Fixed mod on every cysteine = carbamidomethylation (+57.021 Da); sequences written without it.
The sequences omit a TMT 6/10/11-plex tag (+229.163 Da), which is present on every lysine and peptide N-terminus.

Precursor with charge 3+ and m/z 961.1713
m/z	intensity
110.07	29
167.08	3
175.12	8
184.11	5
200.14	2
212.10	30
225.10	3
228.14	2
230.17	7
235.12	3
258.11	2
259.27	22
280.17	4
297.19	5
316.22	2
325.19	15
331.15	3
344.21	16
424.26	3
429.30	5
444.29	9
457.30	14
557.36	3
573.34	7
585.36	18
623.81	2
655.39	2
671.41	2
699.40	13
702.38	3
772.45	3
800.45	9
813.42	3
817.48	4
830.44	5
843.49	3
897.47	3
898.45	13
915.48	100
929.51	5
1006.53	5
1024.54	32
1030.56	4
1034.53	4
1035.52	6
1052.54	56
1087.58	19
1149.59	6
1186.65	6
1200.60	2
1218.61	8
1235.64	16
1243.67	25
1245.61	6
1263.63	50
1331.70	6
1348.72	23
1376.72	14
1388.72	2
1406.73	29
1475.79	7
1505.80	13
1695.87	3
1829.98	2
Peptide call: NLQNTDHPNIVYGVGTVQEEVGLR
Assignment confidence: 99%
Calculated monoisotopic mass: 2880.4933 Da; Mass error: -0.4 ppm; Neutral mass: 2880.492 Da; Order not shown by the fragments: V21-L23
Annotated peaks: imm(H) at 110.07, y1 at 175.12, internal PN-CO at 184.11, internal NI-CO at 200.14, internal PN at 212.10, internal NI at 228.14, whole tag at 230.17, internal HP at 235.12, internal QE at 258.11, a1 at 316.22, internal PNI at 325.19, b1 at 344.21, internal PNIV at 424.26, a2 at 429.30, y4 at 444.29, b2 at 457.30, a3 at 557.36, y5 at 573.34, b3 at 585.36, b9-NH3(2+) at 623.81, a4 at 671.41, b4 at 699.40, y6 at 702.38, a5 at 772.45, b5 at 800.45, y7-NH3 at 813.42, y7 at 830.44, b6-H2O at 897.47, b6-NH3 at 898.45, b6 at 915.48, y8 at 929.51, a7 at 1024.54, y9 at 1030.56, b7-H2O at 1034.53, b7-NH3 at 1035.52, b7 at 1052.54, y10 at 1087.58, b8 at 1149.59, y11 at 1186.65, a9 at 1235.64, y12 at 1243.67, b9-H2O at 1245.61, b9 at 1263.63, a10 at 1348.72, b10 at 1376.72, y13-H2O at 1388.72, y13 at 1406.73, b11 at 1475.79, y14 at 1505.80, b13 at 1695.87, y17 at 1829.98

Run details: The sample comes from Bacillus subtilis PY79. Conditions of this sample: strain: PY79; material: mature spores; extract: high pH reversed-phase peptide fraction; fraction: 3. The enzyme used for digestion was trypsin. Spectra were acquired on Orbitrap Fusion.